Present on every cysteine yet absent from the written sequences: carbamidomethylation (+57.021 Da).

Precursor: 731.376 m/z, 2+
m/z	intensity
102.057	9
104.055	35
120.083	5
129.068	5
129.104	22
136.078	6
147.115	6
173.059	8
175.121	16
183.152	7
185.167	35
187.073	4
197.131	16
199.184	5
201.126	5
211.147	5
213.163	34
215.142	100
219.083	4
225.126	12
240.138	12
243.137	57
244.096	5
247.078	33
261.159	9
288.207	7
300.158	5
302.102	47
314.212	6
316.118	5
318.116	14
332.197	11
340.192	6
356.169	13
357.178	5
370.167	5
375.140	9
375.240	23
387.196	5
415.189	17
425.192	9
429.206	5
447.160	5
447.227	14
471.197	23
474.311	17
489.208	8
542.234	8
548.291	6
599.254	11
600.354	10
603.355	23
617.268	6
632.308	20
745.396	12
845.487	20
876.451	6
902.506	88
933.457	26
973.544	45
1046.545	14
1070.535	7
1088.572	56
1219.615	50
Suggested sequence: EIMDAGIEEVSIR, near certain
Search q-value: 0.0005
Fragment assignments:
| m/z | ion |
|---|---|
| 215.142 | a2+ |
| 902.506 | y8+ |
| 243.137 | b2+ |
| 1088.572 | y10+ |
| 1219.615 | y11+ |
| 973.544 | y9+ |
| 104.055 | imm(M) |
| 247.078 | int. MD |
| 375.240 | y3+ |
| 603.355 | y5+ |
| 471.197 | b4-H2O+ |
| 845.487 | y7+ |
| 474.311 | y4+ |
| 175.121 | y1+ |
| 318.116 | int. MDA |
| 356.169 | b3-H2O+ |
| 225.126 | b2-H2O+ |
| 599.254 | b6-H2O+ |
| 102.057 | a1+ |
| 375.140 | int. MDAG |
| 489.208 | b4+ |
| 542.234 | b5-H2O+ |
| 288.207 | y2+ |
| 617.268 | b6+ |
| 244.096 | int. DAG |
| 201.126 | int. SI |
| 429.206 | int. GIEE |
| 129.068 | int. AG |
| 300.158 | int. GIE |
| 219.083 | int. MD-CO |
| 187.073 | int. DA |

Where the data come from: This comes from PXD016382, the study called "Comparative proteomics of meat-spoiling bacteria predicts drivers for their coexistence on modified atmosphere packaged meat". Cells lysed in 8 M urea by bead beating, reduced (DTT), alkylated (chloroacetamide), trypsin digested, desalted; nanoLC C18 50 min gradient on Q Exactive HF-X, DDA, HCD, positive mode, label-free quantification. The peptides come from proteins digested with trypsin. Spectra were recorded on Q Exactive HF-X using HCD fragmentation.